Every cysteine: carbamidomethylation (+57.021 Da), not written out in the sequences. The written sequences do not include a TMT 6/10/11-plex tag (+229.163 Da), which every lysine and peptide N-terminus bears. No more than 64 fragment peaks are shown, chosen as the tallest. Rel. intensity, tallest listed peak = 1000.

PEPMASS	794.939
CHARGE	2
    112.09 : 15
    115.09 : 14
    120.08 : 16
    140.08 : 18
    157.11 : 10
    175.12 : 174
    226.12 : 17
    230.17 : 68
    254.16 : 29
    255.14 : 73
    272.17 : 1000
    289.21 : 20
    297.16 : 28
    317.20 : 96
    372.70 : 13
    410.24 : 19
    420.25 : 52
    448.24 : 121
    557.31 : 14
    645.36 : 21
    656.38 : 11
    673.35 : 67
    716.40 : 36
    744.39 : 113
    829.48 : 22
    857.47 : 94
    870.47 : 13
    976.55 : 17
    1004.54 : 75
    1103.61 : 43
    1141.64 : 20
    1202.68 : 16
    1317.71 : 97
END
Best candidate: SMPQALFVVDPR
ID confidence: confident
Modified residues: only the fixed ones
Elemental formula: C69[13C]4H118N17[15N]O19S
Calculated mass: 1587.8646 Da
Share of listed intensity explained: 98%
Source protein: Small ribosomal subunit protein uS2 (rpsB, P66543)
Location: 156-167
Taxon: Staphylococcus aureus
Measured neutral mass: 1587.863 Da
What each peak is: y1 = 175.12 | y2 = 272.17 | y10 = 1141.64 | b1 = 317.20 | b2 = 448.24 | b4 = 673.35 | b5 = 744.39 | b6 = 857.47 | b7 = 1004.54 | b8 = 1103.61 | b9 = 1202.68 | b10 = 1317.71 | y1-H2O = 157.11 | y2-H2O = 254.16 | y2-NH3 = 255.14 | a1 = 289.21 | a2 = 420.25 | a4 = 645.36 | a5 = 716.40 | a6 = 829.48 | a7 = 976.55 | int(PQ) = 226.12 | int(PQA) = 297.16 | int(PQAL) = 410.24 | int(PQALF) = 557.31 | int(PQALFV) = 656.38 | Imm-R-NH3 = 112.09 | Imm-F = 120.08 | whole tag = 230.17

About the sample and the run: The sample was obtained from Staphylococcus aureus. Sample conditions: tmt mix: ticagrelor doses and temperatures (2D thermal proteome profiling). Digestion was done with trypsin. Analysis was carried out on Q Exactive.